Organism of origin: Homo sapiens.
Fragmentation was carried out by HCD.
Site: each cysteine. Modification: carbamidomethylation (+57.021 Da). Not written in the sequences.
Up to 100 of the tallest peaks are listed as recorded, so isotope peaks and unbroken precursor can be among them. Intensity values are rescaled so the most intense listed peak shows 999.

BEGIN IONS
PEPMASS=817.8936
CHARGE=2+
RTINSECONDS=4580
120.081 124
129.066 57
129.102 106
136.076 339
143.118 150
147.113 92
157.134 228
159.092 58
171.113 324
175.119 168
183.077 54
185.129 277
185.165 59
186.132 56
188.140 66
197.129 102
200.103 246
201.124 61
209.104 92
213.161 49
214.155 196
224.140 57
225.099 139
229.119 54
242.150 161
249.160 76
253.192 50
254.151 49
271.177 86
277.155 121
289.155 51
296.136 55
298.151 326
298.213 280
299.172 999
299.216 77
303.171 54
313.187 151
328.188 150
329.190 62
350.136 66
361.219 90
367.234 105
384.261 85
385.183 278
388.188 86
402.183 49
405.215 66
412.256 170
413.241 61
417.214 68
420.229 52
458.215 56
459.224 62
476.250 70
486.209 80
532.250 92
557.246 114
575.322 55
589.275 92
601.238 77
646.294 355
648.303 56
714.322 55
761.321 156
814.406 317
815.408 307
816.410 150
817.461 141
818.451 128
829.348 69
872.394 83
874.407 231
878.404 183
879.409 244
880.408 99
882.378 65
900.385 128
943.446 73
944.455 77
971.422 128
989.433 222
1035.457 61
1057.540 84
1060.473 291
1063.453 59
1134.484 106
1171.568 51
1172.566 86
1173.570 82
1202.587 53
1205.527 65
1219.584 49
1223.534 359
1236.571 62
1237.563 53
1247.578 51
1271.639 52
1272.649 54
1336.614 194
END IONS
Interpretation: VAQLYADLDGGFSHAA (confidence 99%)
Theoretical neutral mass: 1633.7736 Da | Error: -0.6 ppm | Intensity explained: 53% | From protein: Lanosterol 14-alpha demethylase (CYP51A1, Q16850) | Protein positions: 229-244 | Taxon: Homo sapiens | Precursor neutral mass: 1633.773 Da | Residues the ladder does not order: V1-A2, H14-A16
Fragment ions: 120.081 (imm. F); 136.076 (imm. Y); 143.118 (a2); 171.113 (b2); 200.103 (internal AQ); 201.124 (internal DL-28); 209.104 (internal HA); 214.155 (internal QL-28); 225.099 (internal SH); 229.119 (internal DL); 242.150 (internal QL); 249.160 (internal LY-28); 271.177 (a3); 277.155 (internal LY); 296.136 (internal SHA); 298.151 (y3); 299.172 (b3); 313.187 (internal AQL); 350.136 (internal YAD); 384.261 (a4); 385.183 (y4); 405.215 (internal QLY); 412.256 (b4); 476.250 (internal AQLY); 486.209 (y10-18(2+)); 532.250 (y5); 575.322 (b5); 589.275 (y6); 646.294 (y7); 761.321 (y8); 874.407 (y9); 971.422 (y10-18); 989.433 (y10); 1060.473 (y11); 1205.527 (y12-18); 1223.534 (y12); 1336.614 (y13)